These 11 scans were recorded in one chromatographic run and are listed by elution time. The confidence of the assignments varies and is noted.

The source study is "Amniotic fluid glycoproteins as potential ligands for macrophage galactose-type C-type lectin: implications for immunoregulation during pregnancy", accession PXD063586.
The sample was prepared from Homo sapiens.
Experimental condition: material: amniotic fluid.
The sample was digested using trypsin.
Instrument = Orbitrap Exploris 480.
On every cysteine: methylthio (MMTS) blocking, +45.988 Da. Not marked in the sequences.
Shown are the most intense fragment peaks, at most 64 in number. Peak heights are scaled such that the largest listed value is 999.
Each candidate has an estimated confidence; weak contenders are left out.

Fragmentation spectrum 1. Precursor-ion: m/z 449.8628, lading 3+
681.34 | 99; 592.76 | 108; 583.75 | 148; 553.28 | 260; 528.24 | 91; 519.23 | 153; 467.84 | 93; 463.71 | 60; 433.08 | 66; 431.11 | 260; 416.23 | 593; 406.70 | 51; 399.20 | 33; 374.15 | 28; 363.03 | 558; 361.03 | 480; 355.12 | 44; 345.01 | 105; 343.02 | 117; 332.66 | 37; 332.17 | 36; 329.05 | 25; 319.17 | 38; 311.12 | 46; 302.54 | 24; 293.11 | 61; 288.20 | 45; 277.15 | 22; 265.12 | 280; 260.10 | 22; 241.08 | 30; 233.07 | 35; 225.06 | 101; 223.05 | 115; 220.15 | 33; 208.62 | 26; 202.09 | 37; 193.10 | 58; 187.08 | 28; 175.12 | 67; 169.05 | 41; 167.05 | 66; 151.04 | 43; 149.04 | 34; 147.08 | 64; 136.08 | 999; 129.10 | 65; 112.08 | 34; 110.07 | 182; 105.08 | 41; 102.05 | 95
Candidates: {"YEENMQHPGSR": "99%"}
Protein match: Mucin-16 (MUC16, Q8WXI7)
Precursor neutral mass: 1346.567 Da
Matched peaks:
681.34 | 99 "y6"; 592.76 | 108 "y10(2+)"; 583.75 | 148 "y10-H2O(2+)"; 553.28 | 260 "y5"; 528.24 | 91 "y9(2+)"; 519.23 | 153 "y9-H2O(2+)"; 467.84 | 93 "?"; 463.71 | 60 "y8(2+)"; 433.08 | 66 "?"; 431.11 | 260 "?"; 416.23 | 593 "y4"; 406.70 | 51 "y7(2+)"; 399.20 | 33 "y4-NH3"; 374.15 | 28 "int. NMQ"; 363.03 | 558 "?"; 361.03 | 480 "?"; 355.12 | 44 "?"; 345.01 | 105 "?"; 343.02 | 117 "?"; 332.66 | 37 "y6-NH3(2+)"; 332.17 | 36 "y6-H2O(2+)"; 329.05 | 25 "?"; 319.17 | 38 "y3"; 311.12 | 46 "?"; 302.54 | 24 "?"; 293.11 | 61 "b2"; 288.20 | 45 "?"; 277.15 | 22 "y5(2+)"; 265.12 | 280 "a2"; 260.10 | 22 "int. MQ"; 241.08 | 30 "?"; 233.07 | 35 "?"; 225.06 | 101 "?"; 223.05 | 115 "?"; 220.15 | 33 "?"; 208.62 | 26 "y4(2+)"; 202.09 | 37 "?"; 193.10 | 58 "?"; 187.08 | 28 "?"; 175.12 | 67 "y1"; 169.05 | 41 "?"; 167.05 | 66 "?"; 151.04 | 43 "?"; 149.04 | 34 "?"; 147.08 | 64 "?"; 136.08 | 999 "immonium Y"; 129.10 | 65 "?"; 112.08 | 34 "?"; 110.07 | 182 "immonium H"; 105.08 | 41 "?"; 102.05 | 95 "immonium E"

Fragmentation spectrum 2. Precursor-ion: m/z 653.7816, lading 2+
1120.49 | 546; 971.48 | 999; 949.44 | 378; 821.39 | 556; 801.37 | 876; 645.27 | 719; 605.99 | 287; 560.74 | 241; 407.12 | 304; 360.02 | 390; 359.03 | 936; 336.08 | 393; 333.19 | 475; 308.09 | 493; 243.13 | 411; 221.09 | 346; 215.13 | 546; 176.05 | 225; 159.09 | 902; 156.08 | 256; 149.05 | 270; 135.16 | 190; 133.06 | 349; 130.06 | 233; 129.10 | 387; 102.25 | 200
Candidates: {"WCAVSEHEATK": "90%"}
Protein match: Serotransferrin (TF, P02787)
Precursor neutral mass: 1305.549 Da
Matched peaks:
1120.49 | 546 "y10"; 971.48 | 999 "y9"; 949.44 | 378 "?"; 821.39 | 556 "?"; 801.37 | 876 "y7"; 645.27 | 719 "parent-NH3(2+)"; 605.99 | 287 "?"; 560.74 | 241 "y10(2+)"; 407.12 | 304 "b3"; 360.02 | 390 "?"; 359.03 | 936 "?"; 336.08 | 393 "b2"; 333.19 | 475 "?"; 308.09 | 493 "a2"; 243.13 | 411 "?"; 221.09 | 346 "?"; 215.13 | 546 "?"; 176.05 | 225 "?"; 159.09 | 902 "immonium W"; 156.08 | 256 "?"; 149.05 | 270 "?"; 135.16 | 190 "?"; 133.06 | 349 "?"; 130.06 | 233 "?"; 129.10 | 387 "?"; 102.25 | 200 "?"

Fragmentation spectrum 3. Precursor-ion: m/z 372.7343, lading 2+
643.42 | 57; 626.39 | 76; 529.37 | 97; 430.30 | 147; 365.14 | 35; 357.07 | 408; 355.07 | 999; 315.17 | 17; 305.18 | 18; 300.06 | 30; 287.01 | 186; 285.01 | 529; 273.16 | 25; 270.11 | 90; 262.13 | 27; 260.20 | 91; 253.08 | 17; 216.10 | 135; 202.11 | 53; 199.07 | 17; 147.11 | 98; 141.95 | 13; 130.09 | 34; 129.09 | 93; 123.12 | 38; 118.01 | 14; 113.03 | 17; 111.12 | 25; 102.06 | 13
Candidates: {"TNVGILK": "85%"}
Precursor neutral mass: 743.454 Da
Matched peaks:
643.42 | 57 "y6"; 626.39 | 76 "y6-NH3"; 529.37 | 97 "y5"; 430.30 | 147 "y4"; 365.14 | 35 "?"; 357.07 | 408 "?"; 355.07 | 999 "?"; 315.17 | 17 "b3"; 305.18 | 18 "?"; 300.06 | 30 "?"; 287.01 | 186 "?"; 285.01 | 529 "?"; 273.16 | 25 "?"; 270.11 | 90 "?"; 262.13 | 27 "?"; 260.20 | 91 "y2"; 253.08 | 17 "?"; 216.10 | 135 "b2"; 202.11 | 53 "?"; 199.07 | 17 "b2-NH3"; 147.11 | 98 "y1"; 141.95 | 13 "?"; 130.09 | 34 "y1-NH3"; 129.09 | 93 "?"; 123.12 | 38 "?"; 118.01 | 14 "?"; 113.03 | 17 "?"; 111.12 | 25 "?"; 102.06 | 13 "?"

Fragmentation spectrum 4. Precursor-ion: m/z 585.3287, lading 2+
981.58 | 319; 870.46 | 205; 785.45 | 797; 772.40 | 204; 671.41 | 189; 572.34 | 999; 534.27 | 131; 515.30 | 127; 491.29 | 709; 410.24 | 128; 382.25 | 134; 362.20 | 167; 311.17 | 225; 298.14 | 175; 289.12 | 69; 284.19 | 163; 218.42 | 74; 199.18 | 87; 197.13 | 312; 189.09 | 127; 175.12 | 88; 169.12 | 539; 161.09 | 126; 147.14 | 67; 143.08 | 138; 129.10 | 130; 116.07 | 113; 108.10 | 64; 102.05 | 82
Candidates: {"STPVNVPISQK": "90%"}
Protein match: Programmed cell death 6-interacting protein (PDCD6IP, Q8WUM4)
Precursor neutral mass: 1168.643 Da
Matched peaks:
981.58 | 319 "y9"; 870.46 | 205 "?"; 785.45 | 797 "y7"; 772.40 | 204 "?"; 671.41 | 189 "y6"; 572.34 | 999 "y5"; 534.27 | 131 "?"; 515.30 | 127 "?"; 491.29 | 709 "y9(2+)"; 410.24 | 128 "int. PVNV"; 382.25 | 134 "?"; 362.20 | 167 "y3"; 311.17 | 225 "int. PVN"; 298.14 | 175 "?"; 289.12 | 69 "?"; 284.19 | 163 "?"; 218.42 | 74 "?"; 199.18 | 87 "?"; 197.13 | 312 "int. PV"; 189.09 | 127 "b2"; 175.12 | 88 "?"; 169.12 | 539 "?"; 161.09 | 126 "a2"; 147.14 | 67 "?"; 143.08 | 138 "?"; 129.10 | 130 "y1-H2O"; 116.07 | 113 "?"; 108.10 | 64 "?"; 102.05 | 82 "?"

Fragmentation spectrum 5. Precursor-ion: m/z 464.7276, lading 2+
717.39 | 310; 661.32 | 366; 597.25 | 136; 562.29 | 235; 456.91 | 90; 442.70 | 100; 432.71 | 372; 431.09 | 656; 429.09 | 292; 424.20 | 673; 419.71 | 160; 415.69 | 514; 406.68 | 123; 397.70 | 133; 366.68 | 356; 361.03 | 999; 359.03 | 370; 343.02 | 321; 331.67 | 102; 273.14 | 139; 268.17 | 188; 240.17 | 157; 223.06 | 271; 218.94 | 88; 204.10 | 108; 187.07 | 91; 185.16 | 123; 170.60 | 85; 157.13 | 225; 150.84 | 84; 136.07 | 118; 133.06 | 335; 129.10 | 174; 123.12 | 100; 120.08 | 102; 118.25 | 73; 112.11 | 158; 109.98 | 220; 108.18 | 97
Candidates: no reliable match
Precursor neutral mass: 927.441 Da

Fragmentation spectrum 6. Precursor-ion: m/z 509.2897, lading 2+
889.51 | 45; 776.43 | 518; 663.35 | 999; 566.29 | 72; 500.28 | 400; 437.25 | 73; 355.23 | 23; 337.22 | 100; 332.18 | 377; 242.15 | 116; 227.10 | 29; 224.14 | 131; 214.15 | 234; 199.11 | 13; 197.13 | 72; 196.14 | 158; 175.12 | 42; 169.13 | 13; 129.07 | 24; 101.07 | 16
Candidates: {"QLLQMVTGK": "55%"}
Precursor neutral mass: 1016.565 Da
Matched peaks:
889.51 | 45 "y8"; 776.43 | 518 "y7"; 663.35 | 999 "y6"; 566.29 | 72 "?"; 500.28 | 400 "parent-H2O(2+)"; 437.25 | 73 "?"; 355.23 | 23 "b3"; 337.22 | 100 "b3-H2O"; 332.18 | 377 "y6(2+)"; 242.15 | 116 "b2"; 227.10 | 29 "?"; 224.14 | 131 "b2-H2O"; 214.15 | 234 "a2"; 199.11 | 13 "?"; 197.13 | 72 "?"; 196.14 | 158 "?"; 175.12 | 42 "?"; 169.13 | 13 "?"; 129.07 | 24 "?"; 101.07 | 16 "a1"

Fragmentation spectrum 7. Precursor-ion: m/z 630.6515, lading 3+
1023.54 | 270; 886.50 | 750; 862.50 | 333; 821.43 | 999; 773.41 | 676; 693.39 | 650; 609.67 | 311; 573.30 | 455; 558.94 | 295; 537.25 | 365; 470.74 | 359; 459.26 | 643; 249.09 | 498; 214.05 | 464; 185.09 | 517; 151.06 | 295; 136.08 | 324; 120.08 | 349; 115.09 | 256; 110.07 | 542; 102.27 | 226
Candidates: {"TM[Oxidation]EQFTIHLTVNPQSK": "90%"}
Protein match: Inter-alpha-trypsin inhibitor heavy chain H1 (ITIH1, P19827)
Precursor neutral mass: 1888.933 Da
Matched peaks:
1023.54 | 270 "y9"; 886.50 | 750 "y8"; 862.50 | 333 "?"; 821.43 | 999 "y14(2+)"; 773.41 | 676 "y7"; 693.39 | 650 "?"; 609.67 | 311 "?"; 573.30 | 455 "y5"; 558.94 | 295 "?"; 537.25 | 365 "?"; 470.74 | 359 "?"; 459.26 | 643 "y4"; 249.09 | 498 "b2"; 214.05 | 464 "?"; 185.09 | 517 "b2-CH4SO"; 151.06 | 295 "?"; 136.08 | 324 "?"; 120.08 | 349 "immonium F"; 115.09 | 256 "?"; 110.07 | 542 "immonium H"; 102.27 | 226 "?"

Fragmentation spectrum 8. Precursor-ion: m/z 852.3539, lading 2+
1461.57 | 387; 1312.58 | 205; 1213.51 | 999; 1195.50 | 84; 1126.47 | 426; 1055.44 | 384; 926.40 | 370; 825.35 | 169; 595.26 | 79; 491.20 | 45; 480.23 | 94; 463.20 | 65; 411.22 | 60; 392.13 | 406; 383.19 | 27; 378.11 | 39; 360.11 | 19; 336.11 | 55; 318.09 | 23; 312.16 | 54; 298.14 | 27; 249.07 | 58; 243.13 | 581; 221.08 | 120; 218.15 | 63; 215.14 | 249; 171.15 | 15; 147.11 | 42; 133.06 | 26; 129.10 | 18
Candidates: {"IECVSAETTEDCIAK": "99%"}
Protein match: Serotransferrin (TF, P02787)
Precursor neutral mass: 1702.693 Da
Matched peaks:
1461.57 | 387 "y13"; 1312.58 | 205 "y12"; 1213.51 | 999 "y11"; 1195.50 | 84 "y11-H2O"; 1126.47 | 426 "y10"; 1055.44 | 384 "y9"; 926.40 | 370 "y8"; 825.35 | 169 "y7"; 595.26 | 79 "y5"; 491.20 | 45 "b4"; 480.23 | 94 "y4"; 463.20 | 65 "y4-NH3"; 411.22 | 60 "?"; 392.13 | 406 "b3"; 383.19 | 27 "?"; 378.11 | 39 "int. ECV"; 360.11 | 19 "int. ECV-H2O"; 336.11 | 55 "int. CVS"; 318.09 | 23 "int. CVS-H2O"; 312.16 | 54 "?"; 298.14 | 27 "?"; 249.07 | 58 "int. CV"; 243.13 | 581 "b2"; 221.08 | 120 "int. CV-CO"; 218.15 | 63 "y2"; 215.14 | 249 "a2"; 171.15 | 15 "?"; 147.11 | 42 "y1"; 133.06 | 26 "?"; 129.10 | 18 "y1-H2O"

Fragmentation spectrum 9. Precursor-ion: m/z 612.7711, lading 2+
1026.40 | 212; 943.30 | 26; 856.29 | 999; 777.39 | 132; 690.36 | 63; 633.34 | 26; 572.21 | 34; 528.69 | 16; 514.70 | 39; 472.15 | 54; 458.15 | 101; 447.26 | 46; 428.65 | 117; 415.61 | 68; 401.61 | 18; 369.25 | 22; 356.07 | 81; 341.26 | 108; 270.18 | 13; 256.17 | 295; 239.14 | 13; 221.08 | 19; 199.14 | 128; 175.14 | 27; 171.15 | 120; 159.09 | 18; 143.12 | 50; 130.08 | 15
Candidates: {"VVGIPGCQTCR": "90%"}
Protein match: Bone marrow proteoglycan (PRG2, P13727)
Precursor neutral mass: 1223.528 Da
Matched peaks:
1026.40 | 212 "y9"; 943.30 | 26 "?"; 856.29 | 999 "y7"; 777.39 | 132 "?"; 690.36 | 63 "?"; 633.34 | 26 "?"; 572.21 | 34 "?"; 528.69 | 16 "?"; 514.70 | 39 "?"; 472.15 | 54 "?"; 458.15 | 101 "?"; 447.26 | 46 "?"; 428.65 | 117 "y7(2+)"; 415.61 | 68 "?"; 401.61 | 18 "?"; 369.25 | 22 "b4"; 356.07 | 81 "?"; 341.26 | 108 "a4"; 270.18 | 13 "int. VGI"; 256.17 | 295 "b3"; 239.14 | 13 "?"; 221.08 | 19 "?"; 199.14 | 128 "b2"; 175.14 | 27 "?"; 171.15 | 120 "a2"; 159.09 | 18 "?"; 143.12 | 50 "?"; 130.08 | 15 "?"

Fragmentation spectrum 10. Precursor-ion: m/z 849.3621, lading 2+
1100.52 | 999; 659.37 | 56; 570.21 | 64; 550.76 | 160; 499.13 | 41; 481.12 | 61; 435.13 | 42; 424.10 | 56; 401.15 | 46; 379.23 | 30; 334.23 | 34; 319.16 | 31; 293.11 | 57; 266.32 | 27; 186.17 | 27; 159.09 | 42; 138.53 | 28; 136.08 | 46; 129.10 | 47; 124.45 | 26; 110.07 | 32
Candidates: {"EYCGVPGDGDEELLR": "90%"}
Protein match: Protein AMBP (AMBP, P02760)
Precursor neutral mass: 1696.710 Da
Matched peaks:
1100.52 | 999 "y10"; 659.37 | 56 "y5"; 570.21 | 64 "?"; 550.76 | 160 "y10(2+)"; 499.13 | 41 "b4"; 481.12 | 61 "b4-H2O"; 435.13 | 42 "?"; 424.10 | 56 "b3-H2O"; 401.15 | 46 "?"; 379.23 | 30 "?"; 334.23 | 34 "?"; 319.16 | 31 "?"; 293.11 | 57 "b2"; 266.32 | 27 "?"; 186.17 | 27 "?"; 159.09 | 42 "?"; 138.53 | 28 "?"; 136.08 | 46 "immonium Y"; 129.10 | 47 "?"; 124.45 | 26 "?"; 110.07 | 32 "?"

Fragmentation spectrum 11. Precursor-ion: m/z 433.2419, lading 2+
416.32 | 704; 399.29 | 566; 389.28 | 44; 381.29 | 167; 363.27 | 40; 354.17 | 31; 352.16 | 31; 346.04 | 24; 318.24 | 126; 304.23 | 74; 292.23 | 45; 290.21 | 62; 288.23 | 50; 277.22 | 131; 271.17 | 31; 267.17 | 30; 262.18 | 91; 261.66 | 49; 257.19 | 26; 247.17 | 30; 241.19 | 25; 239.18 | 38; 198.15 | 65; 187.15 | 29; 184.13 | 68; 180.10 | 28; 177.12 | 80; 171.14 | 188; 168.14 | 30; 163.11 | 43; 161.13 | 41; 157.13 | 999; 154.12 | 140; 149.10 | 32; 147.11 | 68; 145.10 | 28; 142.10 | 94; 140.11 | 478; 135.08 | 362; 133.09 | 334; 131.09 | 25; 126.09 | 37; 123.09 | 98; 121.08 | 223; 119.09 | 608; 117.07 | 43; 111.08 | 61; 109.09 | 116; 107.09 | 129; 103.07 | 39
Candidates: unidentified
Precursor neutral mass: 864.469 Da